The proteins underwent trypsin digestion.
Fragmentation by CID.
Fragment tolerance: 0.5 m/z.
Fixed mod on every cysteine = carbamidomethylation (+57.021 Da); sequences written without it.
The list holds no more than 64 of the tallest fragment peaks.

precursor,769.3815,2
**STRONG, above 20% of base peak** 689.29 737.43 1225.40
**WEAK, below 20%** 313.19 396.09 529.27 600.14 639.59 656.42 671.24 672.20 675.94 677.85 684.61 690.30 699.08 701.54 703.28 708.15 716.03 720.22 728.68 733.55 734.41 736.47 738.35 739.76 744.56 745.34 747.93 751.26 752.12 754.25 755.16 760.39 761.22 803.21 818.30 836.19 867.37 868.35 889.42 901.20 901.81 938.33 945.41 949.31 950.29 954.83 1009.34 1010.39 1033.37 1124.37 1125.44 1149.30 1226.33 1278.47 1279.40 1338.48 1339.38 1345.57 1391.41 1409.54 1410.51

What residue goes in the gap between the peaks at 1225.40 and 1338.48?
They sit 113.08 apart, and that matches leucine or isoleucine (L/I) (residue mass 113.08).

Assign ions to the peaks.
1225.40 (y11), 1009.34 (y9), 529.27 (b5), 1278.47 (b12), 867.37 (y7), 938.33 (y8), 760.39 (prec-H2O++), 1409.54 (y13), 1338.48 (y12), 1149.30 (b11), 1124.37 (y10), 671.24 (b7), 1279.40 (b12 M+1), 1410.51 (y13 M+1), 1226.33 (y11 M+1), 720.22 (y6), 949.31 (b9), 1010.39 (y9 M+1), 313.19 (b3), 600.14 (b6), 396.09 (b4-H2O), 868.35 (y7 M+1), 1339.38 (y12 M+1), 703.28 (y6-NH3), 1125.44 (y10 M+1), 818.30 (b8)

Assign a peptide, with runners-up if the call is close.
KAITDAAM[+15.9949]MAEELK
Match probability: 85%
Alternatives: KAITDAAMM[+15.9949]AEELK (confidence 15%)
These differ only in where the modification sits.

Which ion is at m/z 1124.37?
m/z 1124.37 is y10: the last 10 residues (DAAMMAEELK), charge 1+.

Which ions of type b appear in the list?
b3, b5, b6, b7, b8, b9, b11 and b12.

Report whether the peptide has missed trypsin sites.
Yes, 1; the enzyme did not cut after K1.

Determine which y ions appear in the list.
y6, y7, y8, y9, y10, y11, y12 and y13.